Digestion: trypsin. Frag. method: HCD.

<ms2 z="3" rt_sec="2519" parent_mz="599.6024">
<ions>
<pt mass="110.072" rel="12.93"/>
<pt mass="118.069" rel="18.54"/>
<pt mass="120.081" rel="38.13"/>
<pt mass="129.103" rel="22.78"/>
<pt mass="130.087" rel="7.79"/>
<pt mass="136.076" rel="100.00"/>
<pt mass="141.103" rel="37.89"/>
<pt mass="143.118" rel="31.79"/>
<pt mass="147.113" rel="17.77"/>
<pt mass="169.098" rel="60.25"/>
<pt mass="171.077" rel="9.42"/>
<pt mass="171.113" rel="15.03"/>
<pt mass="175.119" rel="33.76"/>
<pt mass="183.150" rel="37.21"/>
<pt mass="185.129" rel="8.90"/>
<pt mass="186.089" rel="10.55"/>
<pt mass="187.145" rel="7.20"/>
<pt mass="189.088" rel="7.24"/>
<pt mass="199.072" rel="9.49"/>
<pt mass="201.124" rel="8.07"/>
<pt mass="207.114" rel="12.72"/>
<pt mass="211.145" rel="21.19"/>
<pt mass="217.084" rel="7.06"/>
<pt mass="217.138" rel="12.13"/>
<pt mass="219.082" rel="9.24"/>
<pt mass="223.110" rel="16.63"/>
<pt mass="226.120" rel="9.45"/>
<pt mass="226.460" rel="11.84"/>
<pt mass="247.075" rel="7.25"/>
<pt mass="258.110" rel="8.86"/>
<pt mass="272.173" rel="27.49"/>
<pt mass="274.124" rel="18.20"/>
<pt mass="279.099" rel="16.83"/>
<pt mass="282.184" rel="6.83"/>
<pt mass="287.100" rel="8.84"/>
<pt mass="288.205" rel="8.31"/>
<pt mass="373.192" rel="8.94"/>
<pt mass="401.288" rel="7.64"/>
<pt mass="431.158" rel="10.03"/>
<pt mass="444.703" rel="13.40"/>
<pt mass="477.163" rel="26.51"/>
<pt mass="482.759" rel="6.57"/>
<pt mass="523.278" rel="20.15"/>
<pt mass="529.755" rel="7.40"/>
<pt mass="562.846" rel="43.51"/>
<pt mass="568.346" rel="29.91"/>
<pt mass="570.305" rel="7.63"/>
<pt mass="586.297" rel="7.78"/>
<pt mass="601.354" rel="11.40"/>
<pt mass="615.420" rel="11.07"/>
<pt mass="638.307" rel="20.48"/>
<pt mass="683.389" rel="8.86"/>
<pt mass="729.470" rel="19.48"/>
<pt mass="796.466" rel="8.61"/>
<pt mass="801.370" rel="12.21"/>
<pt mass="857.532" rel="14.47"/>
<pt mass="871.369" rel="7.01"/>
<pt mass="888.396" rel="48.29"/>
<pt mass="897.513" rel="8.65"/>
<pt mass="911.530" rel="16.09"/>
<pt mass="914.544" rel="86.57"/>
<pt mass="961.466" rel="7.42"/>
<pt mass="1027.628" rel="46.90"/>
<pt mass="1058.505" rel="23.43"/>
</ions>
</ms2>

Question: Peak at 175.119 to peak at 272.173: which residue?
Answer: It works out to 97.054, which fits proline (P) (residue mass 97.053).

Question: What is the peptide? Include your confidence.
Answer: ESYDMLGISYDNHPR
Chance of being right: 0.99

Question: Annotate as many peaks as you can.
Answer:
175.12  y1+ +R
272.17  y2+ +P
523.28  y4+ +NH
638.31  y5+ +D
801.37  y6+ +Y
888.40  y7+ +S
444.70  y7++
1058.51  y9+ +GI
529.76  y9++
586.30  y10++ +L
217.08  b2+ +ES
871.37  y7-NH3+
199.07  b2-H2O+
477.16  b4-H2O+
189.09  a2+
110.07  imm H
136.08  imm Y
Likely also present: APLGQNTLLLR (2+, m/z 598.36): b2+ 169.10, b3+ 282.18, y2+ 288.21, y3+ 401.29, y5+ 615.42, y8+ 914.54, y9+ 1027.63